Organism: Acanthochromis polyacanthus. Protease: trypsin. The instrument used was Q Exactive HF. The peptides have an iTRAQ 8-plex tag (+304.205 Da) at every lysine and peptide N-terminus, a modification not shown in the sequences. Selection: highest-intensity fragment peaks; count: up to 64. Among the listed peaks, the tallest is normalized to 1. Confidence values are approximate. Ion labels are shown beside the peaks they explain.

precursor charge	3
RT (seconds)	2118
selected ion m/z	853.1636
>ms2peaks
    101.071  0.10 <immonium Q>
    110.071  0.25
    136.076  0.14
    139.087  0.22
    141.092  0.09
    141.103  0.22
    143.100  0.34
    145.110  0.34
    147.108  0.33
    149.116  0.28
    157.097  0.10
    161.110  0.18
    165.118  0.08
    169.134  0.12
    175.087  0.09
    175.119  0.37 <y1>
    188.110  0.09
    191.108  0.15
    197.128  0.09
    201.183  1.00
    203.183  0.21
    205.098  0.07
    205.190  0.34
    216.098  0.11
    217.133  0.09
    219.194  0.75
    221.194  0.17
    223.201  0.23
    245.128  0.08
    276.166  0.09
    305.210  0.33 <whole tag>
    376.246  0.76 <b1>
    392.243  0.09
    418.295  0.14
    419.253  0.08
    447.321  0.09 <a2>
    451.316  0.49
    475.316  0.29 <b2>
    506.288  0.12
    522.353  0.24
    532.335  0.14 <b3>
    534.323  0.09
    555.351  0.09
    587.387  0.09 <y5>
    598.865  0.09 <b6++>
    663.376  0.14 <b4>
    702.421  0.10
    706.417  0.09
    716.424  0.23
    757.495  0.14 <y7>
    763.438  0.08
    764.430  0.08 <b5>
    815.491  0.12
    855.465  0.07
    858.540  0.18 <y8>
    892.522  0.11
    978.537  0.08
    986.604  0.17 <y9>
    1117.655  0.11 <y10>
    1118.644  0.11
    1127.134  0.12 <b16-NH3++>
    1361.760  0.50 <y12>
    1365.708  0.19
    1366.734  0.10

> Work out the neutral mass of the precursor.
Take the m/z, subtract 1.00728, multiply what remains by 3, and you get 2556.469 Da.

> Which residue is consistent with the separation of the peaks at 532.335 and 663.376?
The two peaks differ by 131.041; this matches methionine (M), residue mass 131.040.

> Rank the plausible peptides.
AVGMTKPFMQTGISVLLR
Confidence in the match: confident, 99%
Runners-up: none in contention
Probably mixed in: NSPLVSQLSLYDIAHTPGVAADLSHIETR (4+, m/z 852.96): y2 (276.166); b2 (506.288); b4 (716.424); b5 (815.491); y7 (855.465); y13 (1365.708)